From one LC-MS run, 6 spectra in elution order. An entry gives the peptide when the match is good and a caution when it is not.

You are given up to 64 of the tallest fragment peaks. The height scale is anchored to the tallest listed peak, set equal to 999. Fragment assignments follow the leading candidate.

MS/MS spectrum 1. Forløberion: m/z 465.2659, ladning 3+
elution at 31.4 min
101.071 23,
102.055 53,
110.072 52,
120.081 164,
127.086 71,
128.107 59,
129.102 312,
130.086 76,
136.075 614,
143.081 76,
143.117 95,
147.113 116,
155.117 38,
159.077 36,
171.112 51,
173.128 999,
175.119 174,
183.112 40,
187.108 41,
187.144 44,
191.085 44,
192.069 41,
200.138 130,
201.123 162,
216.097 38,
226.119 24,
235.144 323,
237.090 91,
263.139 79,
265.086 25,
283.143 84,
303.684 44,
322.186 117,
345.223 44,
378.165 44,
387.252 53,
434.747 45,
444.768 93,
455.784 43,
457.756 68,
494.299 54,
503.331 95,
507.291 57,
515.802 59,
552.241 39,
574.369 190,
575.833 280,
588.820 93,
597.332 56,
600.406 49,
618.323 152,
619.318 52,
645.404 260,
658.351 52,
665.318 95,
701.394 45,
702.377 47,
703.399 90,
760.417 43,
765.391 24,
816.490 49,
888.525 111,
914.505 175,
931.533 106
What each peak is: nothing assigned
Candidate: not identified

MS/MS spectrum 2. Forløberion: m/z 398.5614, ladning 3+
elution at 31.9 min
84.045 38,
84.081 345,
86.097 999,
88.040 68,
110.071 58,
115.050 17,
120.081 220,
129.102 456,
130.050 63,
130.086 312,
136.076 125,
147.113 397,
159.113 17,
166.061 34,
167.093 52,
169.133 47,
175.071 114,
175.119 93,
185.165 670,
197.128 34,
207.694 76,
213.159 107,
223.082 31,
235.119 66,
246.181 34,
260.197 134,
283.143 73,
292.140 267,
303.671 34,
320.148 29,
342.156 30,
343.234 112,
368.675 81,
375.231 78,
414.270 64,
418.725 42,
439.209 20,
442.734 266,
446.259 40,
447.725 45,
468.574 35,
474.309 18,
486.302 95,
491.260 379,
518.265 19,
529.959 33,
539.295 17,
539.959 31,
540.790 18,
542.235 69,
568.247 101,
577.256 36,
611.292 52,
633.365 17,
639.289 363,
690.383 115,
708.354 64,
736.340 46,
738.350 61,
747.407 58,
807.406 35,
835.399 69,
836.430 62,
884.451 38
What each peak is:
86.097: immonium L/I
185.165: a2
129.102: y1-18
147.113: y1
491.260: y8(2+)
639.289: int PH(cam)FEA
84.081: immonium K-17
130.086: y1-17
292.140: int PH(cam)
442.734: y7(2+)
120.081: immonium F
690.383: y6
343.234: y3
213.159: b2
568.247: int PH(cam)FE
542.235: int H(cam)FEA
414.270: y4
110.071: immonium H
169.133: int VP-28
736.340: int PH(cam)FEAP
84.045: immonium E-18
246.181: y2
197.128: int VP
342.156: int H(cam)F
439.209: int PH(cam)F
540.790: y9(2+)
Candidate: LVPH(cam)FEAPVK
Est. probability: 55%
Also possible: LVPHFE(cam)APVK (20%)

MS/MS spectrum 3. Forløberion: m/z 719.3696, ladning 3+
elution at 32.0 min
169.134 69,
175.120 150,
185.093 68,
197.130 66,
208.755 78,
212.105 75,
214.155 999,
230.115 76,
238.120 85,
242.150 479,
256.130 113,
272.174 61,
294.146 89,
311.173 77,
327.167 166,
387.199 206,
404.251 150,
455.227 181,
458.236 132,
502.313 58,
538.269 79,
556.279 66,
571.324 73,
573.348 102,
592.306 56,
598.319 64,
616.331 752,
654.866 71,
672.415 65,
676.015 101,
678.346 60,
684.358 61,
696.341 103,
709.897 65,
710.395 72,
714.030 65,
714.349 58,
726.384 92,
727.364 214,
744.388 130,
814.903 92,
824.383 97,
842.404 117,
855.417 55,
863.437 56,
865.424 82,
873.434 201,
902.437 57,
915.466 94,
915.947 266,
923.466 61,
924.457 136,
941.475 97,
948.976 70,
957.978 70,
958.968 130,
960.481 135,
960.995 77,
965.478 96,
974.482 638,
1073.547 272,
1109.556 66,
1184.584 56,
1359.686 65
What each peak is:
214.155: a2
616.331: y6
974.482: y9
242.150: b2
1073.547: y10
727.364: y7-17
873.434: y8
455.227: int PSAAQ
327.167: int APSA
404.251: y4
744.388: y7
256.130: int APS
726.384: y7-18
238.120: int APS-18
230.115: int QT
212.105: int QT-18
957.978: y19(2+)
948.976: y19-18(2+)
185.093: int PS
1359.686: y13
598.319: y6-18
1184.584: y11-17
592.306: y11-18(2+)
855.417: y8-18
Candidate: (cam)-LAPSAAQTGTQVTEQPDGSLK
Est. probability: 35%

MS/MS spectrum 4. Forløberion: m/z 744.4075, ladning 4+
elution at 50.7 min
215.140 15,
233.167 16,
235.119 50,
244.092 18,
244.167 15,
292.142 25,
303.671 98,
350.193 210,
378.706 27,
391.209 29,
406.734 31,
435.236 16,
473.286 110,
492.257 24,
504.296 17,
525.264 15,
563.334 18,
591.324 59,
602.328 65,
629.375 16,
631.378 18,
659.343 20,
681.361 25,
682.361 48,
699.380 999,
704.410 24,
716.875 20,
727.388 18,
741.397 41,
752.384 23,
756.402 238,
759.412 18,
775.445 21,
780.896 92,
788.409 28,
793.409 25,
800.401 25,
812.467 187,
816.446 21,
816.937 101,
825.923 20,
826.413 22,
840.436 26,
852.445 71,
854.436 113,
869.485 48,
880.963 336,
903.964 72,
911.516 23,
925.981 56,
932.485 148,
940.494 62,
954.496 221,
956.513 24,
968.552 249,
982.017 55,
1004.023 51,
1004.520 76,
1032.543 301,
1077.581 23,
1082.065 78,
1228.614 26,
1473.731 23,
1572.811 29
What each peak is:
699.380: y6
880.963: b16(2+)
1032.543: b19(2+)
968.552: y9
954.496: b17(2+)
350.193: y6(2+)
812.467: y7
473.286: y4
816.937: b15(2+)
1082.065: b20(2+)
1004.520: b18(2+) 13C
602.328: y5
591.324: b5
1004.023: b18(2+)
682.361: y6-17
406.734: y7(2+)
391.209: int PH(cam)V
292.142: int PH(cam)
681.361: y6-18
492.257: b4
704.410: b6
911.516: y8
775.445: b7
244.092: int DQ
563.334: a5
759.412: b14(2+)
504.296: int IPH(cam)V
525.264: int PEGQL
Candidate: SIPH(cam)VIAFADGRPVDQFVGVLPEGQLR
Est. probability: 60%
Also possible: (cam)-SIPHVIAFADGRPVDQFVGVLPEGQLR (10%)

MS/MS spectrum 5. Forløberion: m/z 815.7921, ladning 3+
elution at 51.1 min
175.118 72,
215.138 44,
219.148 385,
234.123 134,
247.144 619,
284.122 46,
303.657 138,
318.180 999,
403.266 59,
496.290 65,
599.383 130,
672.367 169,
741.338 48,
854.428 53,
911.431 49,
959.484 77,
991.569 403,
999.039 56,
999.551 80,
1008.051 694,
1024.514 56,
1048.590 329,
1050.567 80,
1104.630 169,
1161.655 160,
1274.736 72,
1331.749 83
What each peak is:
318.180: b3
1008.051: y19(2+)
247.144: b2
991.569: y9
219.148: a2
599.383: y5
999.551: y19-17(2+)
1274.736: y12
175.118: y1
496.290: y9(2+)
999.039: y19-18(2+)
854.428: b8-18
215.138: int IT
Candidate: FVALPGE(cam)TGELGILPGHTPLITR
Est. probability: 15%
Also possible: FVALPGETGE(cam)LGILPGHTPLITR (10%); FVALPGETGELGILPGH(cam)TPLITR (5%)

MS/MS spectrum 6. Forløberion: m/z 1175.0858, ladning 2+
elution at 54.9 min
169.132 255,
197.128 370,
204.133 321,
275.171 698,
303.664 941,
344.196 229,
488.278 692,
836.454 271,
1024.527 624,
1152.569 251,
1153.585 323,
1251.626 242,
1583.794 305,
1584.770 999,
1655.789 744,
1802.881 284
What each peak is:
1024.527: y9
1153.585: y10
204.133: y2
1583.794: b13
1802.881: y16
Candidate: MWKVYQSTVAELFLDQFGGK isolated at M+2
Est. probability: 70%
Also possible: SGRLWYFADVPFSYIGPTDR isolated at M+2 (5%)

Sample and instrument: The sample was taken from Burkholderia sp. H5.7(2011). Sample details: strain: SRS-46; genome: SAMN08567954; material: cells; treatment: uranyl nitrate; dose: 1000 µM uranium; time: 1 day; medium: 4 M medium with 0.04% yeast extract. The digestion used trypsin. The mass spectrometer used for acquisition was Q Exactive.